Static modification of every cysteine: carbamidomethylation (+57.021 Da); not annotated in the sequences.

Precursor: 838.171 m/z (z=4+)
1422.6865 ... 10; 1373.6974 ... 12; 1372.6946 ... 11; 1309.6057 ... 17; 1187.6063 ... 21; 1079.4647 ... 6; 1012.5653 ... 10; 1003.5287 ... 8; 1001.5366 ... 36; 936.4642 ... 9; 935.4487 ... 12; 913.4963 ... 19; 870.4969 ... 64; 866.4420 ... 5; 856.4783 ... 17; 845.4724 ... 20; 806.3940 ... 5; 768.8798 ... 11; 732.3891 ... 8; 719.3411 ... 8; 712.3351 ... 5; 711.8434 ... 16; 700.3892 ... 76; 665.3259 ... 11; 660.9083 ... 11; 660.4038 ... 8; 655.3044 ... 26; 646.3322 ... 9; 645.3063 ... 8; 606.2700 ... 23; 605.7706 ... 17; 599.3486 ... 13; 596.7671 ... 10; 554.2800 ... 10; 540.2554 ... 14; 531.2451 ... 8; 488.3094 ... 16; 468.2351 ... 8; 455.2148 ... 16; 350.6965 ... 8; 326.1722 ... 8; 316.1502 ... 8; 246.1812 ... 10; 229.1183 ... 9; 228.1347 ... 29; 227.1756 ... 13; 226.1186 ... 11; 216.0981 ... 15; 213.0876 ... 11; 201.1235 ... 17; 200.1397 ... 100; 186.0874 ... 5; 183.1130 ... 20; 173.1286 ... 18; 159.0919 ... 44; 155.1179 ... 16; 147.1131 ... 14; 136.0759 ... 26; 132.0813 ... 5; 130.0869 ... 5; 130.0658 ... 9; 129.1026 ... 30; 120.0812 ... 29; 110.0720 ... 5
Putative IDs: {"NLPGGAWHSIEGSMVILSQGQWMGLPDLEVK": "probable, 90%"}
Source protein: Oxidative stress-induced growth inhibitor 1 (OSGIN1, Q9UJX0) | Protein's organism: Homo sapiens | Order taken from the database: N1-L2, P3-M14, V15-Q19, G20-Q21, G24-L25, P26-D27, L28-E29
Fragment annotation: 200.1397 (a2), 700.3892 (y6), 870.4969 (y8), 159.0919 (imm. W), 1001.5366 (y9), 129.1026 (y1-18), 228.1347 (b2), 1187.6063 (y10), 183.1130 (int SI-18), 173.1286 (int SI-28), 201.1235 (int SI), 455.2148 (int PDLE), 488.3094 (y4), 216.0981 (int SQ), 147.1131 (y1), 227.1756 (int IL), 1373.6974 (y12 M+1), 1372.6946 (y12), 213.0876 (int PD), 1422.6865 (b27-18^2), 554.2800 (int PDLEV), 246.1812 (y2), 229.1183 (int DL), 645.3063 (b13-17^2), 350.6965 (y6^2), 719.3411 (b14^2), 326.1722 (int LPD), 110.0720 (imm. H), 186.0874 (int QG), 130.0869 (y1-17)

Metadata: Biological source: Homo sapiens. Proteolytic enzyme: trypsin. Fragmented by HCD.